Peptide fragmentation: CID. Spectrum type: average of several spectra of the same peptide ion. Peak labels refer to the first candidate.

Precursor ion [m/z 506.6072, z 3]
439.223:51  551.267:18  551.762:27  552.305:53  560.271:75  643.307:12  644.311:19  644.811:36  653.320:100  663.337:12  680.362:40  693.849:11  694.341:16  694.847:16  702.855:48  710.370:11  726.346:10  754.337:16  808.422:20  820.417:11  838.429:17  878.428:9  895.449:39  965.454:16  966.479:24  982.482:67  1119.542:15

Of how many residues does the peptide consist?
Length: 13 residues.

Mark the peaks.
439.22 [y3+], 552.31 [y4+], 680.36 [y5+], 808.42 [y6+], 895.45 [y7+], 982.48 [y8+], 1119.54 [y9+], 560.27 [y9++], 653.32 [y11++], 702.86 [y12++], 710.37 [b7+], 838.43 [b8+], 966.48 [b9+], 663.34 [y5-NH3+], 878.43 [y7-NH3+], 965.45 [y8-NH3+], 551.27 [y9-H2O++], 551.76 [y9-NH3++], 644.31 [y11-H2O++], 644.81 [y11-NH3++], 693.85 [y12-H2O++], 694.34 [y12-NH3++], 820.42 [b8-H2O+], 694.85 [y12-NH3++ 13C]

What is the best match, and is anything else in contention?
LVSVHSSQQIYTR, almost certain, 99%

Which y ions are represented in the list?
y3, y4, y5, y6, y7, y8, y9, y11 and y12.

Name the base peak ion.
m/z 653.320 is labelled y11++, which refers to the last 11 residues (SVHSSQQIYTR), charge 2+.

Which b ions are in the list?
b7, b8 and b9.